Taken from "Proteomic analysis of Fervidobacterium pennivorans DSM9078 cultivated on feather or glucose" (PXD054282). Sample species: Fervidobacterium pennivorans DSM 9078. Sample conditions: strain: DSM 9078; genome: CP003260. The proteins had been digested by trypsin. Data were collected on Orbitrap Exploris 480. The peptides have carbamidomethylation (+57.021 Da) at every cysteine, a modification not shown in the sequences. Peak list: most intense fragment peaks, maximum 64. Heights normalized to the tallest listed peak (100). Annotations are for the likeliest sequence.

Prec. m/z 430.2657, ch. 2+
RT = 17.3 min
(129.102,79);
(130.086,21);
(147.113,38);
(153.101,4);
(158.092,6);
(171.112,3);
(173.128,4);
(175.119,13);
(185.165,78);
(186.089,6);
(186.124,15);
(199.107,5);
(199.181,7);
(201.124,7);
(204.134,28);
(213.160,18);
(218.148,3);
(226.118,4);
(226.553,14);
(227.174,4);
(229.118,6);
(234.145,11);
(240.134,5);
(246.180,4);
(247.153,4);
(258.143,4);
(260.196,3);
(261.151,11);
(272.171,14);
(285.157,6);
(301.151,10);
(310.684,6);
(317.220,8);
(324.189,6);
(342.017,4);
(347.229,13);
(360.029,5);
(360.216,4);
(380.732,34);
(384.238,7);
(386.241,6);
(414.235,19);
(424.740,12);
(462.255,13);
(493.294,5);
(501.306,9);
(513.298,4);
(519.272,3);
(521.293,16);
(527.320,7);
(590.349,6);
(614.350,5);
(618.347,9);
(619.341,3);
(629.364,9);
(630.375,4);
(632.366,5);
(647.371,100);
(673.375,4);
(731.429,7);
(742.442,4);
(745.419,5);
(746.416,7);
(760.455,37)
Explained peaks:
  147.113 y1
  234.145 y2
  347.229 y3
  462.255 y4
  590.349 y5
  647.371 y6
  324.189 y6^2
  760.455 y7
  380.732 y7^2
  213.160 b2
  513.298 b5
  129.102 y1-H2O
  130.086 y1-NH3
  629.364 y6-H2O
  742.442 y7-H2O
  185.165 a2
  171.112 internal LG
  173.128 internal IS-CO
  186.124 internal GK
  201.124 internal IS
  229.118 internal DI
  301.151 internal GKD
  414.235 internal LGKD
Interpretation: VLGKDISK, probability 0.99
Monoisotopic mass: 858.5175 Da
Share of listed intensity explained: 65%
Cleavages seen: 7 of 7
Protein: Glutamate dehydrogenase (Ferpe_1357, H9UD41)
Observed mass: 858.517 Da